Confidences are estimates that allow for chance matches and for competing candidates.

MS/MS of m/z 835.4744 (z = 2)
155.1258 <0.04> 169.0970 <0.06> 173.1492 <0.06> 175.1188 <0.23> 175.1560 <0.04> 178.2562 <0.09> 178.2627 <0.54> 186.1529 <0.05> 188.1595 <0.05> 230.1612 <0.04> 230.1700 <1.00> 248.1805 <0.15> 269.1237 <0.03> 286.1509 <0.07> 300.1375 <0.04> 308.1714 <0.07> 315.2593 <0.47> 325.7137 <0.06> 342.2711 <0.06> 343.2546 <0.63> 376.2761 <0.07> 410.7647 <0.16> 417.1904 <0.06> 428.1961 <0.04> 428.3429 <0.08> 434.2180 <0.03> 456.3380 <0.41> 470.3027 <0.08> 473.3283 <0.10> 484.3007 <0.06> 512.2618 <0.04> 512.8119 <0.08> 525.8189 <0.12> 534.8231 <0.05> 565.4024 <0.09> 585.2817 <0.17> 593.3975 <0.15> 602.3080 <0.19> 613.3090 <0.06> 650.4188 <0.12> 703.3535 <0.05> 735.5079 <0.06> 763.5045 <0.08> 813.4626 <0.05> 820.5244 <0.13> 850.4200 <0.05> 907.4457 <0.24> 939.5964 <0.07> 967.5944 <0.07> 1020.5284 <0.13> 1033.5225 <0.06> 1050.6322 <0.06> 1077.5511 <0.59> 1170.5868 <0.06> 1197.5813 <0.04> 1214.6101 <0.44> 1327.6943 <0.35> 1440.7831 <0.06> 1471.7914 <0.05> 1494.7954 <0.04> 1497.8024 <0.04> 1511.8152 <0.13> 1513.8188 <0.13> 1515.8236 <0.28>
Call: (tmt)-ILHGLGFTPAMQR [secure, 99%]
Modifications: a TMT 6/10/11-plex tag on the N-terminus; Elemental formula: C73[13C]4H125N20[15N]O18S; Error: +0.3 ppm; Matched intensity: 73%; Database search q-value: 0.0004; Measured neutral mass: 1668.934 Da; Residues the ladder does not order: P9-A10, M11-Q12
Labelled peaks: 175.1188 = y1, 434.2180 = y3, 602.3080 = y5, 703.3535 = y6, 850.4200 = y7, 907.4457 = y8, 1020.5284 = y9, 1077.5511 = y10, 1214.6101 = y11, 1327.6943 = y12, 343.2546 = b1, 456.3380 = b2, 593.3975 = b3, 650.4188 = b4, 763.5045 = b5, 820.5244 = b6, 410.7647 = b6^2, 967.5944 = b7, 484.3007 = b7^2, 534.8231 = b8^2, 286.1509 = y2-17, 417.1904 = y3-17, 585.2817 = y5-17, 1197.5813 = y11-17, 1050.6322 = b8-18, 525.8189 = b8-18^2, 315.2593 = a1, 428.3429 = a2, 565.4024 = a3, 735.5079 = a5, 939.5964 = a7, 169.0970 = internal PA, 300.1375 = internal PAM, 308.1714 = internal LHG, 428.1961 = internal PAMQ, 230.1700 = tag ion

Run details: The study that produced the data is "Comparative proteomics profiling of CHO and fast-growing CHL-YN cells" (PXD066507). Organism of origin: Cricetulus griseus. Protease: trypsin. These are HCD spectra acquired on Orbitrap Fusion Lumos.